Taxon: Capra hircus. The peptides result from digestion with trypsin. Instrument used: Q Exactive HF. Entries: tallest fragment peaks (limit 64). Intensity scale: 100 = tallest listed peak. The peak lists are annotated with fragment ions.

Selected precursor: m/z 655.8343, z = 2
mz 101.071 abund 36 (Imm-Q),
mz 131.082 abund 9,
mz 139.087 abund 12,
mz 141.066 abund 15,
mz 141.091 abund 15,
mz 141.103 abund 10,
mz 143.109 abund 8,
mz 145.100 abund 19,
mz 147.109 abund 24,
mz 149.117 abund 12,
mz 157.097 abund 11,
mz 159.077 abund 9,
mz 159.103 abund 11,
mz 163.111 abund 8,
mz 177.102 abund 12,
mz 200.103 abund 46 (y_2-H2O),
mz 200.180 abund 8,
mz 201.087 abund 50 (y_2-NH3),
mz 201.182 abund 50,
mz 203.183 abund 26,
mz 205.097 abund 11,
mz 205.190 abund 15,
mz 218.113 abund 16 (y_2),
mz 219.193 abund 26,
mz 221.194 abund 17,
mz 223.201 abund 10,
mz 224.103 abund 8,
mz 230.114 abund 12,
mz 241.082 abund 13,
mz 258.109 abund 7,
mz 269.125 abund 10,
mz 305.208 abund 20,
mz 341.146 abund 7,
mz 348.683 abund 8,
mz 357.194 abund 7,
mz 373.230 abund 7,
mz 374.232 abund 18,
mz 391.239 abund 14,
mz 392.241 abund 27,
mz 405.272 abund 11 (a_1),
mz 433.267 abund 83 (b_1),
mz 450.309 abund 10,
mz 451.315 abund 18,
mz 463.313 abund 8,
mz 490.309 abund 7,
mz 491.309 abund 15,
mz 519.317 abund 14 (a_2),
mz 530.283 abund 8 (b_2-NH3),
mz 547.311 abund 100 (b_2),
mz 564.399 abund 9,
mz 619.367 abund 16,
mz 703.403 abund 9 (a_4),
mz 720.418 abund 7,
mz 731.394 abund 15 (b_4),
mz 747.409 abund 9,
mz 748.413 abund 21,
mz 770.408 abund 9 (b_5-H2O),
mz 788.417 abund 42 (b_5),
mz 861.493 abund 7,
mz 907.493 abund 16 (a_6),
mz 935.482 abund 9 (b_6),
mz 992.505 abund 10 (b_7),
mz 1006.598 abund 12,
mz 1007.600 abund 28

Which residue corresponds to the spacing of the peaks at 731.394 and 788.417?
The gap amounts to 57.023; the matching residue is glycine (G) at residue mass 57.021.

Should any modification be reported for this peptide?
Yes, the peptide bears an iTRAQ 8-plex tag on the N-terminus.

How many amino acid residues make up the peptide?
10 residues.

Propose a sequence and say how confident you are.
[iTRAQ8plex]-QNPSGFGTQA - secure, 99%

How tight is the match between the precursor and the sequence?
With a calculated m/z of 655.8357, the error comes to -2.2 ppm.

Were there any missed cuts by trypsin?
None present.

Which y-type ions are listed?
y2.